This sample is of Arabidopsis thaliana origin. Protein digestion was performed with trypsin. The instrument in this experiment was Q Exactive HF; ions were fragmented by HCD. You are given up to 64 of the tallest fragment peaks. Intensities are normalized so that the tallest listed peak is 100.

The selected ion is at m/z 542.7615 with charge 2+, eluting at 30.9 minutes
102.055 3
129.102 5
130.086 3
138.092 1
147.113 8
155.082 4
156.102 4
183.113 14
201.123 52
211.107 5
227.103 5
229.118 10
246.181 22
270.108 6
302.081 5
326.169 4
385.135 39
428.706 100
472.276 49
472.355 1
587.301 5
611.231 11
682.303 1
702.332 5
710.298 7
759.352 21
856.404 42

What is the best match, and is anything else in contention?
- EVPGDDPEVK (99%)

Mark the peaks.
428.706 [y8++], 201.123 [a2+], 472.276 [y4+], 856.404 [y8+], 385.135 [internal-PGDD], 246.181 [y2+], 759.352 [y7+], 611.231 [internal-PGDDPE], 229.118 [b2+], 147.113 [y1+], 710.298 [b7+], 270.108 [internal-PGD], 129.102 [y1-H2O+], 211.107 [b2-H2O+], 227.103 [internal-PE], 702.332 [y6+], 587.301 [y5+], 326.169 [b3+], 155.082 [internal-PG], 130.086 [y1-NH3+], 102.055 [a1+], 682.303 [a7+]

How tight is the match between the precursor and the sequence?
Referenced to the computed m/z of 542.7615, the error is 0.0 ppm.

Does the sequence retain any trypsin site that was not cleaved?
Count: 0.

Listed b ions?
b2, b3 and b7.

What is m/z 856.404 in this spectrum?
The peak at m/z 856.404 belongs to y8+, i.e. the last 8 residues (PGDDPEVK), charge 1+.